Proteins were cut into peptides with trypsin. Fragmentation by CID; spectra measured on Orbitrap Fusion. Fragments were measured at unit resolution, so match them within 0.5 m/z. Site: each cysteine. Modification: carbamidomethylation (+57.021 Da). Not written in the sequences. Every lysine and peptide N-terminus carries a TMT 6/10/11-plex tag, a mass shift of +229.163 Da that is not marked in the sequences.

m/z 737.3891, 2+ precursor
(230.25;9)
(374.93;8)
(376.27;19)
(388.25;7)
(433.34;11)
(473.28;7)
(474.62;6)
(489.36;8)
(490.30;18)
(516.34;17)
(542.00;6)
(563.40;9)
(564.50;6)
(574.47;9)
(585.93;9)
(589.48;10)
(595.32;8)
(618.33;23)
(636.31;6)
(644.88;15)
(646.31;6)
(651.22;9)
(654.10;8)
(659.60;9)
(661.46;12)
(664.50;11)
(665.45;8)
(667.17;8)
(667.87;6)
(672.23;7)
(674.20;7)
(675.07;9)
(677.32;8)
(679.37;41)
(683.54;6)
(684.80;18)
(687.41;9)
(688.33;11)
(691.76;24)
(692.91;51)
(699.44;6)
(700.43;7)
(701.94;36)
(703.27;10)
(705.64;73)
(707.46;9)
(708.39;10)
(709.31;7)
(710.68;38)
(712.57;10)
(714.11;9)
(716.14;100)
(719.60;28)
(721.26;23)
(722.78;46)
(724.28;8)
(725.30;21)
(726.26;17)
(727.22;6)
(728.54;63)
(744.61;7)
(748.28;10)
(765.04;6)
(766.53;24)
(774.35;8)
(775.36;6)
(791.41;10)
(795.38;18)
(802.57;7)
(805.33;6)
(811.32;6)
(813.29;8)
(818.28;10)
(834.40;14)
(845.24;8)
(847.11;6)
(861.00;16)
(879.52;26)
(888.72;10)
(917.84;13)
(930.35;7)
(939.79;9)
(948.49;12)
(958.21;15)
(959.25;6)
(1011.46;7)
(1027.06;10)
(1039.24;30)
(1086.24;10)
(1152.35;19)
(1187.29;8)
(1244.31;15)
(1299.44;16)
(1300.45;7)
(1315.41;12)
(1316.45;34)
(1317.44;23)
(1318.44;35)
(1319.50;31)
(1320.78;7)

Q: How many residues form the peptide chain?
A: 10 amino acid residues.

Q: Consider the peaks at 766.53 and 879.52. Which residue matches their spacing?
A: The two peaks differ by 112.99; this matches leucine or isoleucine (L/I), residue mass 113.08.

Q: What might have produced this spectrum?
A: GTQYSLCIFR
How sure: 99%

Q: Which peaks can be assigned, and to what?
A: b2+ = 388.25; b3+ = 516.34; y4+ = 595.32; a4+ = 651.22; b4-H2O+ = 661.46; b4+ = 679.37; y5+ = 708.39; precursor-H2O++ = 728.54; b5-H2O+ = 748.28; b5+ = 766.53; y6+ = 795.38; b6+ = 879.52; a7+ = 1011.46

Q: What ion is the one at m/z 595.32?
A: The identity of the m/z 595.32 peak is y4+: the last 4 residues (CIFR), charge 1+.

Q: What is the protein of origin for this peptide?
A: Histone-lysine N-methyltransferase SUV39H2 (SUV39H2, Q9H5I1), residues 247 to 256.

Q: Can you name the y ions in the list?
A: y4, y5 and y6.

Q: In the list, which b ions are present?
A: b2, b3, b4, b5 and b6.